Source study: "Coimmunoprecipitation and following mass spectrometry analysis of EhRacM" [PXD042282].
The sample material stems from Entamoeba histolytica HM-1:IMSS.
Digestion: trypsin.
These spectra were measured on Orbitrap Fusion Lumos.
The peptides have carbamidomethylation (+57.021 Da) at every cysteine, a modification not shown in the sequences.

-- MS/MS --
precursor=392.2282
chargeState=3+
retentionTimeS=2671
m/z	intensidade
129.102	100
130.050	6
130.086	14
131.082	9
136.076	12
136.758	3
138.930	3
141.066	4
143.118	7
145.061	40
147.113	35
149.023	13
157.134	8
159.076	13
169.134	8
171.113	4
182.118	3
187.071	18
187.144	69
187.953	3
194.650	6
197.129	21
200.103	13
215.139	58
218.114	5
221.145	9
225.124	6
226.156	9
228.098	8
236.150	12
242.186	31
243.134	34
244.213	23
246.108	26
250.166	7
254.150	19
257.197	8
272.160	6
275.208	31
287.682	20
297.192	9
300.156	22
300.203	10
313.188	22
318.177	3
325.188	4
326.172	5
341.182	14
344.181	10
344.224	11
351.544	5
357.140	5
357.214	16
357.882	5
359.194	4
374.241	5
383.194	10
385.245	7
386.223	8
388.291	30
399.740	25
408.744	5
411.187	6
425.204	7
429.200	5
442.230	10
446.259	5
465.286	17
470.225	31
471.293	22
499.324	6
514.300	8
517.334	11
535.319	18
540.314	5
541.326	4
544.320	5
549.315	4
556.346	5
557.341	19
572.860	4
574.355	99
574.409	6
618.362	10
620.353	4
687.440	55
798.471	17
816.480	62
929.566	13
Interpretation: SGTLEIGELKK
Conf.: 99%
Modified residues: none
Precursor mass error: +1.9 ppm
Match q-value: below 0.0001
Species: Entamoeba histolytica
Observed mass: 1173.663 Da
Stretches of unproven order: none
Annotated peaks: 129.10 y_1-H2O, 130.09 y_1-NH3, 131.08 int GT-CO, 141.07 int GT-H2O, 143.12 int IG-CO, 145.06 b_2, 147.11 y_1, 159.08 int GT, 171.11 int IG, 187.07 int GE, 187.14 int TL-CO, 194.65 y_3^2, 197.13 int TL-H2O, 215.14 int TL, 218.11 a_3, 225.12 int LE-H2O, 228.10 b_3-H2O, 242.19 int LK, 243.13 int LE, 246.11 b_3, 250.17 y_4-H2O^2, 254.15 int GTL-H2O, 257.20 y_2-H2O, 272.16 int GTL, 275.21 y_2, 287.68 y_5^2, 300.16 int EIG, 326.17 int TLE-H2O, 341.18 b_4-H2O, 344.18 int TLE, 344.22 y_6^2, 359.19 b_4, 386.22 p-H2O^3, 388.29 y_3, 399.74 y_7-H2O^2, 408.74 y_7^2, 429.20 int EIGE, 465.29 y_8^2, 470.23 b_5-H2O, 499.32 y_4-H2O, 517.33 y_4, 535.32 y_10-H2O^2, 544.32 y_10^2, 556.35 y_5-H2O, 574.36 y_5, 687.44 y_6, 798.47 y_7-H2O, 816.48 y_7, 929.57 y_8